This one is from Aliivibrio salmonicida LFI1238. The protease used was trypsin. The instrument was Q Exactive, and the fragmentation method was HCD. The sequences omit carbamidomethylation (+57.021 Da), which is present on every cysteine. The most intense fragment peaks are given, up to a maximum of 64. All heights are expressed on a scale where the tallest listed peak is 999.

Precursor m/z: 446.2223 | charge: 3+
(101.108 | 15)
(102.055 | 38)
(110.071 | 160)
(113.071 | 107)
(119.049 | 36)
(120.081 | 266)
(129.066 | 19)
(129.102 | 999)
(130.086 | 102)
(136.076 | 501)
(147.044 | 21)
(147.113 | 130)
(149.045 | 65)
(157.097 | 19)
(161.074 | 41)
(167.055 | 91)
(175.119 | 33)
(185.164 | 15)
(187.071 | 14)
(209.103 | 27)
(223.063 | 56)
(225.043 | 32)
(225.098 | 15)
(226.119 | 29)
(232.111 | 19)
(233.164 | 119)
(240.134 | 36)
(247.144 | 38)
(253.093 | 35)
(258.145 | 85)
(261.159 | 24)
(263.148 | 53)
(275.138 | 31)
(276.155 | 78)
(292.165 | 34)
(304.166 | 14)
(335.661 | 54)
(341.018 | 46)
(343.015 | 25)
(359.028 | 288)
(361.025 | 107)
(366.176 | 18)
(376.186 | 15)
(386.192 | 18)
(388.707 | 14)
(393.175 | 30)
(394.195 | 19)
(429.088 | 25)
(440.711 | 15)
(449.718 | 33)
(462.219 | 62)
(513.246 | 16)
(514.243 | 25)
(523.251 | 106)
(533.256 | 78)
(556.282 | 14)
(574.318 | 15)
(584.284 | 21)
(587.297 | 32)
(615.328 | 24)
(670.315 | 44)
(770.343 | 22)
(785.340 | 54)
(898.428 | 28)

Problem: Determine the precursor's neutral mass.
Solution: 1335.645 Da [(m/z − 1.00728) × 3].

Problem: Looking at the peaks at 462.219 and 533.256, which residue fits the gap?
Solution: The observed gap, 71.037, agrees with the residue mass of alanine (A), 71.037.

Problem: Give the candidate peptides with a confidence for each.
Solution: YKFLDHAGEEK
Match probability: 99%
Close rivals: none

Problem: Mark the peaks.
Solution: y1-H2O (129.102), imm Y (136.076), imm F (120.081), imm H (110.071), y1 (147.113), internal-FL-CO (233.164), y9(2+) (523.251), y1-NH3 (130.086), y2-H2O (258.145), y2 (276.155), y5 (533.256), y4 (462.219), y7 (785.340), y6(2+) (335.661), y6 (670.315), imm E (102.055), internal-DH (253.093), b2 (292.165), y8(2+) (449.718), y10(2+) (587.297), b2-NH3 (275.138), y7(2+) (393.175), y8 (898.428), internal-HA (209.103), y9-H2O(2+) (514.243), internal-FL (261.159), b6-NH3(2+) (394.195), internal-AG (129.066), internal-LDH (366.176), internal-FLDH (513.246), imm K (101.108), y8-H2O(2+) (440.711), internal-DH-CO (225.098), internal-FLD (376.186), internal-GE (187.071)

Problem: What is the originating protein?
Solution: DNA-binding protein (VSAL_I2145, B6EIG2), residues 100 to 110.